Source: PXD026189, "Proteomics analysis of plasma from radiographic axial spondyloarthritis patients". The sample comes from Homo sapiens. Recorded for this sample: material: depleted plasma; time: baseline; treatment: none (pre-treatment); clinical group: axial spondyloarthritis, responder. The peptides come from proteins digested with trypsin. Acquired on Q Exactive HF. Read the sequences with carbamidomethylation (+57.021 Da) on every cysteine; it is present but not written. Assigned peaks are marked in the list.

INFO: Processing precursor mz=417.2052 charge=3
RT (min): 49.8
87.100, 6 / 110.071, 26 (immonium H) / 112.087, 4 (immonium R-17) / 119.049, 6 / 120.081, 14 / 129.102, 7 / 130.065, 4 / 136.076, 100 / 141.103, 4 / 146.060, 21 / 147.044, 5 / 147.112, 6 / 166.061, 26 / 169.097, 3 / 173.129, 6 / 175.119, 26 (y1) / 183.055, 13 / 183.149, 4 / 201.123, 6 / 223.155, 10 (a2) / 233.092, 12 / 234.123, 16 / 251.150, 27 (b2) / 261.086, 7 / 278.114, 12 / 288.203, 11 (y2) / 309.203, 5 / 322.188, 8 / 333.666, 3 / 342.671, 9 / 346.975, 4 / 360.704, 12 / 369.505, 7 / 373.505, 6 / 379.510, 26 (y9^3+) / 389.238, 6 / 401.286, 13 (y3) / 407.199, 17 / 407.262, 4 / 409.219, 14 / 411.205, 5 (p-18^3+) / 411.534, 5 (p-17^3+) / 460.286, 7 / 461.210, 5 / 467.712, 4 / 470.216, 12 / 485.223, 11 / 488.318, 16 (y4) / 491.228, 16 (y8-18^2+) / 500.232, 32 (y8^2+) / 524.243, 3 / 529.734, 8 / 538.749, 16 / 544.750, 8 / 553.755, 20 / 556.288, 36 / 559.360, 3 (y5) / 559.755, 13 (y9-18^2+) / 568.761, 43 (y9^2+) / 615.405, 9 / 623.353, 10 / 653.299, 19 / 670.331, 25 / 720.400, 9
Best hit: IHWESASLLR with a calcium ion in place of two protons (+37.947 Da) (unlocalised)
Conf.: 90%
Protein match: Complement C3 (C3, P01024) | Position in protein: 1311-1320 | Taxon: Homo sapiens